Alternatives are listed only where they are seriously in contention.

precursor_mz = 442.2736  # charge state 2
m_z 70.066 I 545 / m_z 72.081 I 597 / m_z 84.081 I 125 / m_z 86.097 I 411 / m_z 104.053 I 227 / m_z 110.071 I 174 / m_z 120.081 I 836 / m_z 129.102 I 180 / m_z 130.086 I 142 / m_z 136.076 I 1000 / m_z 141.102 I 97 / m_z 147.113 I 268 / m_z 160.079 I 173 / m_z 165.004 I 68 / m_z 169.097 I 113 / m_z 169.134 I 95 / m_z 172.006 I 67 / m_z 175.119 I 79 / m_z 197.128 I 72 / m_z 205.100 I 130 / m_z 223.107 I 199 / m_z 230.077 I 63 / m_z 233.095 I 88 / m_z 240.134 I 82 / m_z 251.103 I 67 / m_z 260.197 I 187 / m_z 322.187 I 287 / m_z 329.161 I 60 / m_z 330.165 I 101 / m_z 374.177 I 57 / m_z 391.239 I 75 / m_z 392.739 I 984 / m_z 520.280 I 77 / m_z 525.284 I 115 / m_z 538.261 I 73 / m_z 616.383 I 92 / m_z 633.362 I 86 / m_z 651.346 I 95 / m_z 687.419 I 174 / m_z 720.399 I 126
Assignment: VPAAWVIK - confident, 99%
Mods: none
Precursor error: -0.1 ppm
Matched intensity: 51%
Bonds covered: 6 of 7
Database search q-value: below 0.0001
From protein: Probable oxidoreductase (PA1833, Q9I2R2)
Residues: 108-115
Protein's organism: Pseudomonas aeruginosa
Precursor neutral mass: 882.533 Da
Order not shown by the fragments: A4-W5
Assigned peaks: [(70.07, "P immonium"), (72.08, "V immonium"), (84.08, "K-NH3 immonium"), (86.10, "L/I immonium"), (129.10, "y1-H2O"), (130.09, "y1-NH3"), (141.10, "internal PA-CO"), (147.11, "y1"), (169.10, "internal PA"), (169.13, "a2"), (197.13, "b2"), (240.13, "internal PAA"), (260.20, "y2"), (329.16, "internal AAW"), (392.74, "y7(2+)"), (525.28, "b5"), (616.38, "y5"), (687.42, "y6")]

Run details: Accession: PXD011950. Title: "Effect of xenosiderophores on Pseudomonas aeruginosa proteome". Species sampled: Pseudomonas aeruginosa PAO1. Cells lysed by sonication; protein precipitated with ammonium acetate in methanol, reduced, alkylated and digested with trypsin; nanoLC-MS/MS on an EASY-nLC 1000 with a Q Exactive Plus, label-free shotgun proteomics. Conditions of this sample: strain: PAO1; material: cell lysate; medium: iron-starvation medium. Proteins were subjected to digestion with trypsin.